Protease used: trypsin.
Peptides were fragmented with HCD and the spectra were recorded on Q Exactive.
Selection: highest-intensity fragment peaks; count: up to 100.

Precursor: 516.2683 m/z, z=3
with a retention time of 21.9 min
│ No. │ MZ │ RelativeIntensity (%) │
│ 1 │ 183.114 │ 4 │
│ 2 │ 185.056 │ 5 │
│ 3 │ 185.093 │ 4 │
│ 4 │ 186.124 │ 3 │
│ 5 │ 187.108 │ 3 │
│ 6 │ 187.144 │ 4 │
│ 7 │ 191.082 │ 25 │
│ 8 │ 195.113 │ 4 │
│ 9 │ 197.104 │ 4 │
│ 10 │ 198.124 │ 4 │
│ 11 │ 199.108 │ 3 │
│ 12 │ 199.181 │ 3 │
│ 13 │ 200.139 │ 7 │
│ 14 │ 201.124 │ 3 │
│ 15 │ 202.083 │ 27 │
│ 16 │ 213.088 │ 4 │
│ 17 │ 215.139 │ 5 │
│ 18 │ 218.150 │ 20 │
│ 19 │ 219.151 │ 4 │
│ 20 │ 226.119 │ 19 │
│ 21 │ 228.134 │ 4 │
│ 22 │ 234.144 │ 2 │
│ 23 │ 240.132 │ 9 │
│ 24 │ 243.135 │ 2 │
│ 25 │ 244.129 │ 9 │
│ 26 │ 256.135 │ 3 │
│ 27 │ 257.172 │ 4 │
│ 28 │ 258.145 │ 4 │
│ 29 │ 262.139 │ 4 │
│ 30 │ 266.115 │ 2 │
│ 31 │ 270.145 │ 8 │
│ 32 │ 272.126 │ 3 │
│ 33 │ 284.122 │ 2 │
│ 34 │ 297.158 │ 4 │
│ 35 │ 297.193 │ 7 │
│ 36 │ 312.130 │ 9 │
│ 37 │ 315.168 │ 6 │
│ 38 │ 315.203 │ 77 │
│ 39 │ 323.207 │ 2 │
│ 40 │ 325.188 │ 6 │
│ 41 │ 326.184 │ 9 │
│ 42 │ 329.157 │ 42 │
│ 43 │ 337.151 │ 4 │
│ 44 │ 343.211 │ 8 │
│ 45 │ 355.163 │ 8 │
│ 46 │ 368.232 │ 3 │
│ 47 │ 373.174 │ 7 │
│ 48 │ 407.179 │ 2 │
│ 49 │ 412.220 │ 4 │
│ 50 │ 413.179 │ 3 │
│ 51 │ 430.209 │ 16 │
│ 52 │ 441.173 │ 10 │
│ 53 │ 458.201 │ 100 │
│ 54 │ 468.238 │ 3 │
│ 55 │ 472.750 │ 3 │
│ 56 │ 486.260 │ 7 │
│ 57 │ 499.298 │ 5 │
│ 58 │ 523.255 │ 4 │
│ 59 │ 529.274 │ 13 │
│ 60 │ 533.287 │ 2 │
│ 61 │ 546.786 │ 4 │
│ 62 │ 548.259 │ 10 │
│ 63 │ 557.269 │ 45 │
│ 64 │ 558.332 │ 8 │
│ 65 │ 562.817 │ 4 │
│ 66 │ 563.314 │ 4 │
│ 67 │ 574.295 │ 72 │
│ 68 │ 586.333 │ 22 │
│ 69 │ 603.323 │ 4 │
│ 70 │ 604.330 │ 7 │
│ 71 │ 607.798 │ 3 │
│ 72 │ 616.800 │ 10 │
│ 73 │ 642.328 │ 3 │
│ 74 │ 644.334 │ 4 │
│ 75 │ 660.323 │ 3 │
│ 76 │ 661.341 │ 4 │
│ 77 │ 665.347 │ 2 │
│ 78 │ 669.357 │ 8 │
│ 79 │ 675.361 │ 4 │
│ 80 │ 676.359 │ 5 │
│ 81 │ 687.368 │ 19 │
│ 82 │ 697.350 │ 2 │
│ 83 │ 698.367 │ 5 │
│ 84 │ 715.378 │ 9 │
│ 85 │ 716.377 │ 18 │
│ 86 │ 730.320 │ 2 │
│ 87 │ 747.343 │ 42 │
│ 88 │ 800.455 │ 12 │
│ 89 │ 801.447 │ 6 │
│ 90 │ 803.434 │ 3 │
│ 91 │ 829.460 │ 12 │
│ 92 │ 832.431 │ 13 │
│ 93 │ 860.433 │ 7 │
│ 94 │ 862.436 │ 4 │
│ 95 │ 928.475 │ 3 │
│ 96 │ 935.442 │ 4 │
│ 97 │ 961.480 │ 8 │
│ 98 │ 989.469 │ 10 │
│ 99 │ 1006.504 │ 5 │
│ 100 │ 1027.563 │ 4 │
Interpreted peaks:
mz,ion
218.150,y2
315.203,y3
687.368,y6
800.455,y7
329.157,b3
458.201,b4
557.269,b5
747.343,b6
860.433,b7
989.469,b8
616.800,b10++
200.139,y2-H2O
201.124,y2-NH3
297.193,y3-H2O
412.220,y4-H2O
669.357,y6-H2O
197.104,b2-NH3
312.130,b3-NH3
441.173,b4-NH3
730.320,b6-NH3
607.798,b10-H2O++
529.274,a5
832.431,a7
961.480,a8
185.093,internal DP-CO
213.088,internal DP
215.139,internal IE-CO
240.132,internal EK-H2O
243.135,internal IE
244.129,internal KD
258.145,internal EK
284.122,internal DPA
355.163,internal EKD-H2O
373.174,internal EKD
486.260,internal IEKD
First choice: RGDEVW[Trp->Kynurenin]IEKDPAK
How sure: probable
Mods: oxidation to kynurenine on W6; Theoretical neutral mass: 1545.7787 Da; Precursor error: +2.8 ppm; Bonds covered: 8 of 12; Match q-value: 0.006; Precursor neutral mass: 1545.783 Da; Order not shown by the fragments: R1-D3, K9-D10, A12-K13